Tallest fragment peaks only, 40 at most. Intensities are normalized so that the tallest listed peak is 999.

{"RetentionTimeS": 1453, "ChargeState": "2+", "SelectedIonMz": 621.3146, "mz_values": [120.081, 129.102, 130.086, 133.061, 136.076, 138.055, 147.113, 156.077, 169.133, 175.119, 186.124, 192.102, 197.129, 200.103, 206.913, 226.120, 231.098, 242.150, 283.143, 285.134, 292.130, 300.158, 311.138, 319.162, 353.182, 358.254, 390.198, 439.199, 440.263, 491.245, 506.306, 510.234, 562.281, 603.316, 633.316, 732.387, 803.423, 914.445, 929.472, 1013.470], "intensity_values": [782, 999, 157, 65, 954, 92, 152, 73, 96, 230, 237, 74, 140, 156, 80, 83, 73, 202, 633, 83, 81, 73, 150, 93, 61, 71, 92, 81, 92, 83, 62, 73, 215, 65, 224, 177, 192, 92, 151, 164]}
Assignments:
| m/z | ion |
|---|---|
| 120.081 | F immonium |
| 136.076 | Y immonium |
| 186.124 | internal GK |
| 200.103 | internal QA |
| 242.150 | internal AVA |
| 283.143 | a2 |
| 292.130 | internal YQ |
| 311.138 | b2 |
| 319.162 | y3 |
| 390.198 | y4 |
| 439.199 | b3 |
| 491.245 | y5 |
| 510.234 | b4 |
| 562.281 | y6 |
| 633.316 | y7 |
| 732.387 | y8 |
| 803.423 | y9 |
Match: FYQAVAATAGKD
Match probability: 0.99
Modifications: none
Precursor mass error: +4.7 ppm
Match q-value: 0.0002
Protein: Uncharacterized protein C14orf119 (C14orf119, Q9NWQ9)
Residues: 129-140
Taxon: Homo sapiens
Precursor neutral mass: 1240.615 Da
Order not fixed by the main ion series: F1-Y2, G10-D12

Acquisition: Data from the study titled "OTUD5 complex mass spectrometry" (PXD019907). Species sampled: Homo sapiens. The sample: strain: Hep3B; material: nuclear extract; genotype: stable Flag-OTUD5 overexpression; treatment: bait: Flag-OTUD5; medium: DMEM with 10% FBS; extract: anti-Flag M2 immunoprecipitation. The protein sample was treated with trypsin for digestion. Measured on Q Exactive HF (HCD).